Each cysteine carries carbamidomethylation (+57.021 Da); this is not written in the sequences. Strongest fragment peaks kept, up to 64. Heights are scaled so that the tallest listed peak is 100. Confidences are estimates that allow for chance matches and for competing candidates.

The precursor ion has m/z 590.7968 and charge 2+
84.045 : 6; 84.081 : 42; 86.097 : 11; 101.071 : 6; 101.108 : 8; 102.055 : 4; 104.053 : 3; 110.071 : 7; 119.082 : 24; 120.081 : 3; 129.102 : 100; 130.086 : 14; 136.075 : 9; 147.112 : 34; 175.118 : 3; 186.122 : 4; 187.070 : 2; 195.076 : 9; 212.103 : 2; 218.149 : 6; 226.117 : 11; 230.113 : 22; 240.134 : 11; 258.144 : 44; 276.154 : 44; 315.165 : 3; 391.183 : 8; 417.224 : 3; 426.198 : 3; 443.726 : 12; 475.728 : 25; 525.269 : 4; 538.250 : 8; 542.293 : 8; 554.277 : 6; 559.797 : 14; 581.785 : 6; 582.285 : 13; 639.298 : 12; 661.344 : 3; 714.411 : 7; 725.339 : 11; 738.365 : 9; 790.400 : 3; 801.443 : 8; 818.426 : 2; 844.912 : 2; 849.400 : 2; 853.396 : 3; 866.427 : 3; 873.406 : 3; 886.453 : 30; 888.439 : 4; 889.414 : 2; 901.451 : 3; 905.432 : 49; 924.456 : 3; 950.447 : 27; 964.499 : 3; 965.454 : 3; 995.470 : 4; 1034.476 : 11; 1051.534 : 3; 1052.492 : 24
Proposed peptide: KGEQVTFDEK
Reliability: secure
Formula: C51H81N13O19
Error: +1.6 ppm
Explained intensity: 62%
Precursor neutral mass: 1179.579 Da
Order taken from the database: none
Fragment annotation:
m/z 147.112: y1
m/z 276.154: y2
m/z 391.183: y3
m/z 538.250: y4
m/z 639.298: y5
m/z 738.365: y6
m/z 866.427: y7
m/z 995.470: y8
m/z 1052.492: y9
m/z 186.122: b2
m/z 315.165: b3
m/z 542.293: b5
m/z 790.400: b7
m/z 905.432: b8
m/z 1034.476: b9
m/z 129.102: y1-H2O
m/z 130.086: y1-NH3
m/z 258.144: y2-H2O
m/z 849.400: y7-NH3
m/z 426.198: b4-NH3
m/z 525.269: b5-NH3
m/z 101.108: a1
m/z 581.785: parent-H2O²⁺
m/z 582.285: parent-NH3²⁺
m/z 187.070: GE internal
m/z 84.045: imm. E-H2O
m/z 84.081: imm. K-NH3
m/z 101.071: imm. Q
m/z 102.055: imm. E
m/z 120.081: imm. F

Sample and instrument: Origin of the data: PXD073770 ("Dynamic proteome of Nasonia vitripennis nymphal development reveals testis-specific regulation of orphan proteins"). The sample under study is from Nasonia vitripennis. The digest was prepared with trypsin. Source instrument: Q Exactive HF.